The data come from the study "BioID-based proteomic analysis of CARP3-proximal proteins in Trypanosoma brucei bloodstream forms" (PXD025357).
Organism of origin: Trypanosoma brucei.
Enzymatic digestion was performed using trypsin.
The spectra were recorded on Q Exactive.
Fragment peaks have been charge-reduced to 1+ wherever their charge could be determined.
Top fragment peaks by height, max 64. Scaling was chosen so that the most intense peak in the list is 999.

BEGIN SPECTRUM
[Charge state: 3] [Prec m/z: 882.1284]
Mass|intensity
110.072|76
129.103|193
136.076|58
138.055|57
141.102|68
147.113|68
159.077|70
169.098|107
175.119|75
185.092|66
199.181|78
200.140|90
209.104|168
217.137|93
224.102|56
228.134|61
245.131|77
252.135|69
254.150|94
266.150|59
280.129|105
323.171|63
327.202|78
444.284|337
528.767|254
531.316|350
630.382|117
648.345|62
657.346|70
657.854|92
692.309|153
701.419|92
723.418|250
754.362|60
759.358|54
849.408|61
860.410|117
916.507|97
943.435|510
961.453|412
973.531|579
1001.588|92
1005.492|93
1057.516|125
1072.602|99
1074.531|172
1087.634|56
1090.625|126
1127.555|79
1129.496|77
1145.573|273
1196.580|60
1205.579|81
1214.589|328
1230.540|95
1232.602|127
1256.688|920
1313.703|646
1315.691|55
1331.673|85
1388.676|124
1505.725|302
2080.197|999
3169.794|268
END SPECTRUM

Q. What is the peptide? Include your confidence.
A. AHPQGNSPATLASVGPSVGSQAVSPSIK (0.99)

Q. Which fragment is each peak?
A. [(110.072, "Imm-H"), (129.103, "y1-H2O"), (141.102, "internal PA-CO"), (147.113, "y1"), (159.077, "internal AS"), (169.098, "internal PA"), (185.092, "internal SP"), (209.104, "b2"), (254.150, "internal VGP"), (444.284, "y4"), (528.767, "b11-H2O²⁺"), (531.316, "y5"), (630.382, "y6"), (648.345, "y14-H2O²⁺"), (657.346, "y14²⁺"), (692.309, "b7"), (701.419, "y7"), (860.410, "b9"), (916.507, "y9"), (943.435, "b10-H2O"), (961.453, "b10"), (973.531, "y10"), (1072.602, "y11"), (1074.531, "b11"), (1127.555, "b12-H2O"), (1145.573, "b12"), (1214.589, "b13-H2O"), (1232.602, "b13"), (1256.688, "y13"), (1313.703, "y14"), (1331.673, "b14"), (1388.676, "b15")]

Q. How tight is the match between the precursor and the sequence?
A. We calculate m/z 882.1278, so the error is +0.7 ppm.

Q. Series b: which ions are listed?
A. b2, b7, b9, b10, b11, b12, b13, b14 and b15.